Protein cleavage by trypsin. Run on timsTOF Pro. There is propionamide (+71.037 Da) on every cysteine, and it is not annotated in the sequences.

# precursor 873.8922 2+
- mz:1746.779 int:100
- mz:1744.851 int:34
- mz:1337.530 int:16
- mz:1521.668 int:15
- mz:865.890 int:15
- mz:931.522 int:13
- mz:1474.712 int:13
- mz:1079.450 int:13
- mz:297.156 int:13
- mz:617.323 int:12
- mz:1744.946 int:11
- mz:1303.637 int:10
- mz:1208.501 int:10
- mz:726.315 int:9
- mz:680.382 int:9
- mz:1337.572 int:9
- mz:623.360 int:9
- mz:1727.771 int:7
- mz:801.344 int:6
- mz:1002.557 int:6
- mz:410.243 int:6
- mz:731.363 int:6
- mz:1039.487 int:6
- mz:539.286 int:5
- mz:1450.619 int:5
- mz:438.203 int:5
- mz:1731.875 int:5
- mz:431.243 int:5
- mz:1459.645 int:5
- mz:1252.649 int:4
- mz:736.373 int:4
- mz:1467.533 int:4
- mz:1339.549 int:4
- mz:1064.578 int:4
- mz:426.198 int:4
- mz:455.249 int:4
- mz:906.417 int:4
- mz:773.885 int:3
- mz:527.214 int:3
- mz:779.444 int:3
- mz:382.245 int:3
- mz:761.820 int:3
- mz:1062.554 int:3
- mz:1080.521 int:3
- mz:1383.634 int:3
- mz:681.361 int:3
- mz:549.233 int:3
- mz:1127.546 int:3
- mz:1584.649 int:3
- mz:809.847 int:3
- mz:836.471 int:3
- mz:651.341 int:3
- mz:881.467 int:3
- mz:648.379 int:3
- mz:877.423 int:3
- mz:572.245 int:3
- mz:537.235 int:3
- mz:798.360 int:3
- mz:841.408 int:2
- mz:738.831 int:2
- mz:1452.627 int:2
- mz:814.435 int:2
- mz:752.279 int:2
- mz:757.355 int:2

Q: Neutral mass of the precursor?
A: 1745.770 Da [(m/z − 1.00728) × 2].

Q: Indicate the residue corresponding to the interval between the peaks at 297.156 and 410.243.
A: Subtraction gives 113.087, which matches the residue mass of leucine or isoleucine (L/I) (113.084).

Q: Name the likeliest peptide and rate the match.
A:
* GPAAIEECCNWFHK: 99%

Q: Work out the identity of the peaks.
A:
  297.156 b4
  382.245 a5
  410.243 b5
  431.243 y3
  539.286 b6
  617.323 y4
  731.363 y5
  1079.450 y7
  1208.501 y8
  1337.530 y9
  1450.619 y10
  1521.668 y11
  1746.779 prec

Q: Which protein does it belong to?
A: Glycogen debranching enzyme (AGL, P35573), residues 363 to 376.

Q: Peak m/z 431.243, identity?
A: The identity of the m/z 431.243 peak is y3: the last 3 residues (FHK), charge 1+.

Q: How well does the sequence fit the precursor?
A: Error in ppm: +2.5 (calculated m/z 873.8900).

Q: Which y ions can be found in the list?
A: y3, y4, y5, y7, y8, y9, y10 and y11.